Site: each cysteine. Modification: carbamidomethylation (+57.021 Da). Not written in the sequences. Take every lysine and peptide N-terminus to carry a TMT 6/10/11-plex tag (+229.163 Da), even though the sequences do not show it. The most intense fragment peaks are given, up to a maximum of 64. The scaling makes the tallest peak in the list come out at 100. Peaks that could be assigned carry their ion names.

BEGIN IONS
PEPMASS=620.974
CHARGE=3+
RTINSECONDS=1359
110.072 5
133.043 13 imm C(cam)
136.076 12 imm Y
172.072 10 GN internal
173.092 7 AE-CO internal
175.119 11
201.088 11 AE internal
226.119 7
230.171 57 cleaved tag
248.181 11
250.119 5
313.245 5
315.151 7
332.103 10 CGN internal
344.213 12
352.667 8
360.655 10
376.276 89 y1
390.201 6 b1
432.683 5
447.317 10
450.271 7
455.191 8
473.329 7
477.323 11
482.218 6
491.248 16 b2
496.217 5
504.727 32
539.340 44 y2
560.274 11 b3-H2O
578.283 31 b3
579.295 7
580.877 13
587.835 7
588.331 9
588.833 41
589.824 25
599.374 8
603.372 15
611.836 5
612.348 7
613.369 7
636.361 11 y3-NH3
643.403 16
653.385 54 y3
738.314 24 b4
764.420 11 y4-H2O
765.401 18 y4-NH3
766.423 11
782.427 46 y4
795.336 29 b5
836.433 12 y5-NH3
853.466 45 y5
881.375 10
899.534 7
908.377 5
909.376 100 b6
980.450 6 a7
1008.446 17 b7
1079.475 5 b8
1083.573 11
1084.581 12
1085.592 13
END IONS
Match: CTSCGNVAENYK
Assignment confidence: near certain, 99%
Formula: C71[13C]8H127N19[15N]2O26S2
Monoisotopic mass: 1859.8912 Da
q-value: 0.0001
Observed mass: 1859.900 Da
Stretches of unproven order: none

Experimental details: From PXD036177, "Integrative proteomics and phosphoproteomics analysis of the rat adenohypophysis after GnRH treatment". Sample source (organism): Rattus norvegicus. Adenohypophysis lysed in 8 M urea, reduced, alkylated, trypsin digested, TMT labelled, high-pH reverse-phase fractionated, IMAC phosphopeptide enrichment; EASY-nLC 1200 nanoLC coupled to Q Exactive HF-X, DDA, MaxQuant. Recorded for this sample: material: adenohypophysis; multiplexed conditions: negative control and GnRH (gonadorelin) treated. For digestion, trypsin was used. Ion dissociation was performed by HCD.